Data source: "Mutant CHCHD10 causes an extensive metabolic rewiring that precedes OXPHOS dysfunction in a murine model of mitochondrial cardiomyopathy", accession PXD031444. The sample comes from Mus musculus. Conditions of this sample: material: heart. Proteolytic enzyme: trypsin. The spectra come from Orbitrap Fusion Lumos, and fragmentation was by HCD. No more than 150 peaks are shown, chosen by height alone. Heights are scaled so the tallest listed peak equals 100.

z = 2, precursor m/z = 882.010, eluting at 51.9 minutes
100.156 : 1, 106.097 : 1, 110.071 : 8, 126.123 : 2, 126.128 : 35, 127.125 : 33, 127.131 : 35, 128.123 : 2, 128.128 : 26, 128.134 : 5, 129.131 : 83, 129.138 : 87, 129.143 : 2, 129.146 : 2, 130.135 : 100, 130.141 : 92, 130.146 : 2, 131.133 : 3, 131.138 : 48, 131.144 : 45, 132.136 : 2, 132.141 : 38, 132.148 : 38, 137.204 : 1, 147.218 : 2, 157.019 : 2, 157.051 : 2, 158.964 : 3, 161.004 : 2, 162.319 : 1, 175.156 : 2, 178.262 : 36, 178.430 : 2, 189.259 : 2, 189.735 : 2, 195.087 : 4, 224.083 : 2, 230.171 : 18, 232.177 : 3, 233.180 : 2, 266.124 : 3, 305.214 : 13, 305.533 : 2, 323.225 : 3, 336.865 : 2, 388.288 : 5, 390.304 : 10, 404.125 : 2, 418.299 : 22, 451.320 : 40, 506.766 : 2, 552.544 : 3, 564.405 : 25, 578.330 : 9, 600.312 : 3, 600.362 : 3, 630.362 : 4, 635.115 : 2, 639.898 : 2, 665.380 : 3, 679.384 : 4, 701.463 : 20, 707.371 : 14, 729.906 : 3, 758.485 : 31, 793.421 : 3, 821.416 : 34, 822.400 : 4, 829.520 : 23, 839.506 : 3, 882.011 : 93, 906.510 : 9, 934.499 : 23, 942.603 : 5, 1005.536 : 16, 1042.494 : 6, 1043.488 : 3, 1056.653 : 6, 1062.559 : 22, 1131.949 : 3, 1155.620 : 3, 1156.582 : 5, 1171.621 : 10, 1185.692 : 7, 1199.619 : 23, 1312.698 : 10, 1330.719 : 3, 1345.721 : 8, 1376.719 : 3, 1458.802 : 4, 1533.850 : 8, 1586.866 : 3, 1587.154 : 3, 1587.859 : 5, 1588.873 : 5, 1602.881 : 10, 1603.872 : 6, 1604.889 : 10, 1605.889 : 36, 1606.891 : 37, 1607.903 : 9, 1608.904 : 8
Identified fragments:
mz,ion
451.320,y(1)
564.405,y(2)
701.463,y(3)
758.485,y(4)
829.520,y(5)
942.603,y(6)
1056.653,y(7)
1185.692,y(8)
1345.721,y(9)
418.299,b(1)
578.330,b(2)
707.371,b(3)
821.416,b(4)
934.499,b(5)
1005.536,b(6)
1062.559,b(7)
1199.619,b(8)
600.312,b(8)++
1312.698,b(9)
390.304,a(1)
679.384,a(3)
793.421,a(4)
906.510,a(5)
1171.621,a(8)
882.011,prec++
195.087,int(GH)
266.124,int(AGH)
404.125,int(C(cam)EN)
110.071,Imm-H
305.214,tag ion
126.123,reporter ion
126.128,reporter ion
127.125,reporter ion
127.131,reporter ion
128.123,reporter ion
128.128,reporter ion
128.134,reporter ion
129.131,reporter ion
129.138,reporter ion
129.143,reporter ion
129.146,reporter ion
130.135,reporter ion
130.141,reporter ion
130.146,reporter ion
131.133,reporter ion
131.138,reporter ion
131.144,reporter ion
132.136,reporter ion
132.141,reporter ion
132.148,reporter ion
Hits:
  (tmtpro)-LC(cam)ENIAGHLK(tmtpro)	99%
Calculated monoisotopic mass: 1762.0057 Da; Intensity explained: 80%; Cleavages seen: 9 of 9; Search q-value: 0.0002